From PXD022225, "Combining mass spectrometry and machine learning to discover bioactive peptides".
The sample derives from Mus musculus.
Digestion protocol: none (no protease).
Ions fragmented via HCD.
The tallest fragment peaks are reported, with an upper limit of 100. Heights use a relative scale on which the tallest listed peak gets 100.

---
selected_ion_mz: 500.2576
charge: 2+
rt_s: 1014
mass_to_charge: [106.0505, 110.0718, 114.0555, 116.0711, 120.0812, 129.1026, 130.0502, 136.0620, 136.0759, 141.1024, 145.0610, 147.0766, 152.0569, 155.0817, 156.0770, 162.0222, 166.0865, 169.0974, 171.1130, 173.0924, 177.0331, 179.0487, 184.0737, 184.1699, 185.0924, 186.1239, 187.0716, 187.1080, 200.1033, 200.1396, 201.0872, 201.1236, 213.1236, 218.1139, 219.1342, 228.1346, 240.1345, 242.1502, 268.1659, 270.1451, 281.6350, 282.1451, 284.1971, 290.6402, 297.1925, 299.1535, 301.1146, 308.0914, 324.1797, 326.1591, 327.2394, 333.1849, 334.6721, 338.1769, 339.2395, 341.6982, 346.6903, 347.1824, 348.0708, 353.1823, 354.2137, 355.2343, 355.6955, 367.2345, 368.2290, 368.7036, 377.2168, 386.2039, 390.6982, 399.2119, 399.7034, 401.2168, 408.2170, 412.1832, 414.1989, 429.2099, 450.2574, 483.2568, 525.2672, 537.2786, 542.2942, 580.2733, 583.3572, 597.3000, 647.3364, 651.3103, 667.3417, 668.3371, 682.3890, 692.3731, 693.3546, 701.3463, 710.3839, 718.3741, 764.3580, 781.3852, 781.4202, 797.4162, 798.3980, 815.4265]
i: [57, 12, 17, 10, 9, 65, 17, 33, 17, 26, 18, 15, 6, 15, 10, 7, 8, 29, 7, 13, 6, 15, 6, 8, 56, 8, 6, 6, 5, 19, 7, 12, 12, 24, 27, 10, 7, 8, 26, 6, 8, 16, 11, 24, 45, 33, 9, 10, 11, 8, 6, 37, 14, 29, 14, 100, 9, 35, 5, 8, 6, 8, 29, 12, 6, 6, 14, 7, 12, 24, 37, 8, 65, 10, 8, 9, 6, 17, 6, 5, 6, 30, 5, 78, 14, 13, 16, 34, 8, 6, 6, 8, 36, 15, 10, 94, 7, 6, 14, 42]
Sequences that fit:
  [Acetyl]-AAPAKGENLS (99%)
Mods: acetylation on the N-terminus
Mass error: -2.6 ppm
Intensity explained: 40%
Cleavages seen: 7 of 9
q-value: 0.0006
Measured neutral mass: 998.501 Da
Order not shown by the fragments: K5-E7
Peaks accounted for: 106.0505 -> y1, 114.0555 -> b1, 185.0924 -> b2, 201.1236 -> y2-18, 219.1342 -> y2, 240.1345 -> int. APA, 282.1451 -> b3, 297.1925 -> int. PAK, 301.1146 -> int. GEN, 353.1823 -> b4, 354.2137 -> int. PAKG, 368.2290 -> int. APAK, 386.2039 -> int. AKGE, 399.2119 -> y8-18^2, 399.7034 -> y8-17^2, 408.2170 -> y8^2, 414.1989 -> int. GENL, 429.2099 -> int. KGEN, 483.2568 -> int. PAKGE, 597.3000 -> int. PAKGEN, 647.3364 -> y6, 667.3417 -> b7, 701.3463 -> y7-17, 718.3741 -> y7, 764.3580 -> b8-17, 781.3852 -> b8, 797.4162 -> y8-18, 798.3980 -> y8-17, 815.4265 -> y8